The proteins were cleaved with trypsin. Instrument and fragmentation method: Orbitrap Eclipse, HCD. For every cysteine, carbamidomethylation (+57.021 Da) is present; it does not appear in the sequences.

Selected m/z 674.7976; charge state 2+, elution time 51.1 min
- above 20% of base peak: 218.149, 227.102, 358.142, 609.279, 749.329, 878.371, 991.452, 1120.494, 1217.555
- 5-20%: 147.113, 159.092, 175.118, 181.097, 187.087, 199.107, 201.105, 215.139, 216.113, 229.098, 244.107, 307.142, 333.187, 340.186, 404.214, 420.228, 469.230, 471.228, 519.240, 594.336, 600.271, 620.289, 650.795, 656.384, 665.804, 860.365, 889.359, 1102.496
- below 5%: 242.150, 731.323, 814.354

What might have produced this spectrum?
MPELEETDGEAK
Confidence: secure, 99%

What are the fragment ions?
147.113,y_1
199.107,internal-PE-CO
201.105,a_2
218.149,y_2
227.102,internal-PE
229.098,b_2
340.186,internal-PEL
358.142,b_3
404.214,y_4
469.230,internal-PELE
471.228,b_4
519.240,y_5
600.271,b_5
609.279,y_11++
620.289,y_6
731.323,y_7-H2O
749.329,y_7
860.365,y_8-H2O
878.371,y_8
991.452,y_9
1102.496,y_10-H2O
1120.494,y_10
1217.555,y_11

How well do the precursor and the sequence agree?
The mass error is -4.3 ppm, as the calculated m/z is 674.8005.

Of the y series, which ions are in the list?
y1, y2, y4, y5, y6, y7, y8, y9, y10 and y11.

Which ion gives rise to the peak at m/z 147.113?
It is y_1 at m/z 147.113: the last residue (K), charge 1+.

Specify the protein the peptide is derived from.
tRNA (34-2'-O)-methyltransferase regulator WDR6 (H671_4g13287, A0A061I0Q4), residues 1185 to 1196 (other genes whose proteins hold it: 2).